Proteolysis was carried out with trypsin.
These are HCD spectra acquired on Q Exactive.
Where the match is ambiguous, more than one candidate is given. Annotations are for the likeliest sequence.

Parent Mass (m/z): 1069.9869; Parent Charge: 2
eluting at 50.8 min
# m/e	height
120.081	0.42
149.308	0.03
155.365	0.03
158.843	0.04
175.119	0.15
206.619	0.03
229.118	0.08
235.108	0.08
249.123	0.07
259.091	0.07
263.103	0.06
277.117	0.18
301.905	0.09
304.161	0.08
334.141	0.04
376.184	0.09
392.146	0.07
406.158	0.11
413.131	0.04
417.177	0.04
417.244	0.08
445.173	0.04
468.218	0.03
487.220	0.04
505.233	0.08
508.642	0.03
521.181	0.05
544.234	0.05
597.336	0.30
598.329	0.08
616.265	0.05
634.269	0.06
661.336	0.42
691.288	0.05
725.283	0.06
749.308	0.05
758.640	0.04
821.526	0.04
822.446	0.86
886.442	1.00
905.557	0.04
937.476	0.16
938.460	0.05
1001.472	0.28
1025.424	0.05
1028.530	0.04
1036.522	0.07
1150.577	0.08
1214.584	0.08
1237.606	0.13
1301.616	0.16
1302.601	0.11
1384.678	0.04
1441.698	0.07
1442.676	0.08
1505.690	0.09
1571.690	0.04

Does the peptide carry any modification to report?
Yes. On the peptide: oxidation on M15.

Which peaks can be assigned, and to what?
y1 +R 175.12, y2 +E 304.16, y3 +L 417.24, y5 +PM(ox) 661.34, y7 +PQ 886.44, y8 +D 1001.47, y10 +NV 1214.58, y11 +S 1301.62, y13 +GF 1505.69, b2 +LD 229.12, b3 +F 376.18, b4 +E 505.23, b5 +E 634.27, b6 +G 691.29, y5-CH4SO 597.34, y7-CH4SO 822.45, y8-CH4SO 937.48, y10-CH4SO 1150.58, y11-CH4SO 1237.61, y12-CH4SO 1384.68, y13-CH4SO 1441.70, b4-H2O 487.22, b5-H2O 616.27, internal-FS 235.11, internal-FE-CO 249.12, internal-EE 259.09, internal-DF 263.10, internal-FE 277.12, internal-EGF 334.14, internal-DFE 392.15, internal-FEE 406.16, Imm-F 120.08

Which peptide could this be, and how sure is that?
LDFEEGFSNVDPQPM(ox)LER (0.99)